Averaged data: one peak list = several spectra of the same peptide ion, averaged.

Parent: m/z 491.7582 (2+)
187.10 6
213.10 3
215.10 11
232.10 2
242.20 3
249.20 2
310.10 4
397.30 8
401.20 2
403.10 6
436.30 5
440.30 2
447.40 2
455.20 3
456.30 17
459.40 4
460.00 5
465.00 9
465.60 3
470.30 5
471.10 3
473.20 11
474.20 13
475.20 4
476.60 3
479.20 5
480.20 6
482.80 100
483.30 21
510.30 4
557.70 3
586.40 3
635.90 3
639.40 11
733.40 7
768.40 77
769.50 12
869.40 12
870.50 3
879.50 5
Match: LTEEISYK, probability 99%
Molecular formula: C44H71N9O16
Monoisotopic mass: 981.5019 Da
Intensity explained: 65%
Organism: Schizosaccharomyces pombe
Stretches of unproven order: Y7-K8
Fragment ions:
mz,ion
187.10,a2
215.10,b2
310.10,y2
397.30,y3
455.20,b4-H2O
473.20,b4
482.80,p-H2O++
510.30,y4
586.40,b5
639.40,y5
768.40,y6
769.50,y6 M+1
869.40,y7
870.50,y7 M+1

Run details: Sampled organism(s): Schizosaccharomyces pombe. The technique used to fragment the peptides was CID. Fragment masses are of low resolution, good to about 0.5 m/z.